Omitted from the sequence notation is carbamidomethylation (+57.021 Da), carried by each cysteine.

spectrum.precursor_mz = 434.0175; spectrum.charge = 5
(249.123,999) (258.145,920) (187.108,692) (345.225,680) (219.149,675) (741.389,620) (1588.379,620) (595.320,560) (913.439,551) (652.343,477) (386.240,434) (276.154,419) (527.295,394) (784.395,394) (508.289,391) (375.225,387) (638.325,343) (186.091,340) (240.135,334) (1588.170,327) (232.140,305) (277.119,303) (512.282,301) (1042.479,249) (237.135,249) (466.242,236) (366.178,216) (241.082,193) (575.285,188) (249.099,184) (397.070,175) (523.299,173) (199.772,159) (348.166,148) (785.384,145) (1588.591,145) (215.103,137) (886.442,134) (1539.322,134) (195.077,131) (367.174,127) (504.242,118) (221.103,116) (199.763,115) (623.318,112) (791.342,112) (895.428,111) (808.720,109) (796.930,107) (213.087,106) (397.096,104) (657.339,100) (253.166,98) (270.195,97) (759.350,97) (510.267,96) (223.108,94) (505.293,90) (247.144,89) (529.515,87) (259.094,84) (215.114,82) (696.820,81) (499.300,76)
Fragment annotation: 276.154 [y2 +EK], 375.225 [y3 +V], 512.282 [y4 +H], 741.389 [y6 +TQ], 504.242 [y8(2+) +EH], 696.820 [y11(2+) +QEQ], 247.144 [b2 +VF], 258.145 [y2-H2O], 623.318 [y5-NH3], 219.149 [a2], 348.166 [HVE-H2O internal], 366.178 [HVE internal], 367.174 [HTQ internal], 466.242 [TQHV internal], 527.295 [EIRQ internal]
Top candidate: VFEEIRQEQEHTQHVEK
Probability correct: 0.90
Also possible: none
Mass error: +0.4 ppm; Matched intensity: 29%; Backbone bonds with an ion: 7 of 16; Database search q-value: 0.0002; Measured neutral mass: 2165.051 Da; Order not shown by the fragments: V1-F2, E3-R6, Q7-Q9, E10-H11, T12-Q13, E16-K17

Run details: The biological material was derived from Schistosoma mansoni. Sample conditions: material: esophageal fragment; time: adult, 45 days after mouse infection. Proteins were proteolysed with trypsin.